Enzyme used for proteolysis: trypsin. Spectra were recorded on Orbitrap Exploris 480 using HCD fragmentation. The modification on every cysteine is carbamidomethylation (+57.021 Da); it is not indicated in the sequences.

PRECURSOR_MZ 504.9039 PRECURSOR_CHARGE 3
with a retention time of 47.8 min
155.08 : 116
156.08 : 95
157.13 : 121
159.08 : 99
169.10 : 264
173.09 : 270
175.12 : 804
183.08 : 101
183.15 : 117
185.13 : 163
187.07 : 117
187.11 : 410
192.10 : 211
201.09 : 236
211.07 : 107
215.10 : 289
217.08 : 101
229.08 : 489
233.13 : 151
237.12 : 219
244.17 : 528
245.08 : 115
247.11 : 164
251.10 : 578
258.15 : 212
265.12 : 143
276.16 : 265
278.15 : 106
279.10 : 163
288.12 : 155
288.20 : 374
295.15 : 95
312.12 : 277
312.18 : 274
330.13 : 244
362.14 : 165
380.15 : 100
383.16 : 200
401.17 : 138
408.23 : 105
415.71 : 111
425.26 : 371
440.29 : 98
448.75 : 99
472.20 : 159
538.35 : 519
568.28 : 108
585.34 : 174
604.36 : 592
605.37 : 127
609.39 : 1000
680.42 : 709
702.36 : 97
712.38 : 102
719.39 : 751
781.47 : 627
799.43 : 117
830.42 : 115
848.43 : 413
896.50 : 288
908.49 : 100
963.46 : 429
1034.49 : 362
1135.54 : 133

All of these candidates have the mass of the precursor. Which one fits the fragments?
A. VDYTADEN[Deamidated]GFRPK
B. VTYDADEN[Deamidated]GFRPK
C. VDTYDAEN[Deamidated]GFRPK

Final answer: A, VDYTADEN[Deamidated]GFRPK.

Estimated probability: 99%
Matched peaks:
y2+: 244.17
y5+: 604.36
y6+: 719.39
y7+: 848.43
y8+: 963.46
y9+: 1034.49
y10+: 1135.54
y10++: 568.28
b2+: 215.10
y6-NH3+: 702.36
y7-H2O+: 830.42
y7-H2O++: 415.71
a2+: 187.11
internal-TAD: 288.12
internal-DYT-H2O: 362.14
internal-DYT: 380.15